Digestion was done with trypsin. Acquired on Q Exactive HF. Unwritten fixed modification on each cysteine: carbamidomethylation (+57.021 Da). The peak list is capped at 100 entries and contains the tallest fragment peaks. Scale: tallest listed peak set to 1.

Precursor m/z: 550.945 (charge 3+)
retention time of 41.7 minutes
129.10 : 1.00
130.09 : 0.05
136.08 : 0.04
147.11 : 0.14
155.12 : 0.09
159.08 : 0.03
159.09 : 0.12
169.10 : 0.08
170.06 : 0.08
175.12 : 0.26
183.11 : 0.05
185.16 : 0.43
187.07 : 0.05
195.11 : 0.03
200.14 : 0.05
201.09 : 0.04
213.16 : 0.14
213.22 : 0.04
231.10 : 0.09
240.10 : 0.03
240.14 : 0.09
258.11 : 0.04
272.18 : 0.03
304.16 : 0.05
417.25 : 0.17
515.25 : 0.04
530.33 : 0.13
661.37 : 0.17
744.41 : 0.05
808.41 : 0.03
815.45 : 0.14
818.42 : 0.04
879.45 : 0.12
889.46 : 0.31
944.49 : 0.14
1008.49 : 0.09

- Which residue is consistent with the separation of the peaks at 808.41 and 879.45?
  The gap amounts to 71.04; the matching residue is alanine (A) at residue mass 71.04.

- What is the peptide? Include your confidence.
  KADAEKEAM[Oxidation]MLLER
Assignment confidence: 0.95

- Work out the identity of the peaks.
  175.12 y1; 183.11 b2-NH3; 200.14 b2; 258.11 int. ADA; 304.16 y2; 417.25 y3; 515.25 b5; 530.33 y4; 661.37 y5; 744.41 y6-CH4SO; 808.41 y6; 815.45 y7-CH4SO; 879.45 y7; 944.49 y8-CH4SO; 1008.49 y8